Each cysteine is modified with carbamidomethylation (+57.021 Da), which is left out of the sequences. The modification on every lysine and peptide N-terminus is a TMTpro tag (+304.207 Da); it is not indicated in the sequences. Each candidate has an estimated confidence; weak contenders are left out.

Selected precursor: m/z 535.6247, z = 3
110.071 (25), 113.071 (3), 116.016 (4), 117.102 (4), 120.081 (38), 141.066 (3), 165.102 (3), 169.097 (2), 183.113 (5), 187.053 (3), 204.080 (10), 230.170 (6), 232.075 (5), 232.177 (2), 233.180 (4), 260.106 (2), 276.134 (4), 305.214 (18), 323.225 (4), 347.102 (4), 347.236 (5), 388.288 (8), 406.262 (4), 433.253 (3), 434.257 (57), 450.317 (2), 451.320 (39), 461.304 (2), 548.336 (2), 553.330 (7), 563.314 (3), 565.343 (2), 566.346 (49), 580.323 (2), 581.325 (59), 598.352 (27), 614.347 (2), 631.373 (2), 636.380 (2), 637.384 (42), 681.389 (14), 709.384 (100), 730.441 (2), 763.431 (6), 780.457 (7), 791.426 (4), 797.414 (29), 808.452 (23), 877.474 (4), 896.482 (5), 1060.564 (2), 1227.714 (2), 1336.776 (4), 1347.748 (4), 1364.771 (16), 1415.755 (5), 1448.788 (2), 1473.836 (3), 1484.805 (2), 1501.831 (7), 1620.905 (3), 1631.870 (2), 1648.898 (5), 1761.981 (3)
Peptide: EFQVCADK
Probability correct: 0.99
Modified residues: only the fixed ones | Matched intensity: 73% | Bonds covered: 7 of 7 | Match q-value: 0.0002 | From protein: Armadillo repeat-containing X-linked protein 3 (Armcx3, Q5XID7) | Location: 339-346 | Precursor neutral mass: 1603.852 Da | Residues the ladder does not order: none
Identified fragments:
- F immonium, 120.08
- internal-CA-28, 204.08
- internal-CA, 232.08
- internal-VC, 260.11
- internal-FQ, 276.13
- whole tag, 305.21
- internal-CAD, 347.10
- a1, 406.26
- b1, 434.26
- y1, 451.32
- y2-18, 548.34
- a2, 553.33
- b2-18, 563.31
- y2, 566.35
- b2, 581.33
- y3, 637.38
- a3, 681.39
- b3, 709.38
- a4, 780.46
- b4-17, 791.43
- y4, 797.41
- b4, 808.45
- y5, 896.48

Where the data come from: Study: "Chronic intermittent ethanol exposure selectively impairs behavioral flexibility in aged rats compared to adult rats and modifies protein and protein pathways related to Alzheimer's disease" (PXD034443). Organism: Rattus norvegicus. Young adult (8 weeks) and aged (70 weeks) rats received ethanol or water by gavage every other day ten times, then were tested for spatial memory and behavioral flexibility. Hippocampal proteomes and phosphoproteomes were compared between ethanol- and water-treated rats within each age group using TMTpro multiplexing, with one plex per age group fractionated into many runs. Digestion enzyme: trypsin. Data were collected on Q Exactive HF.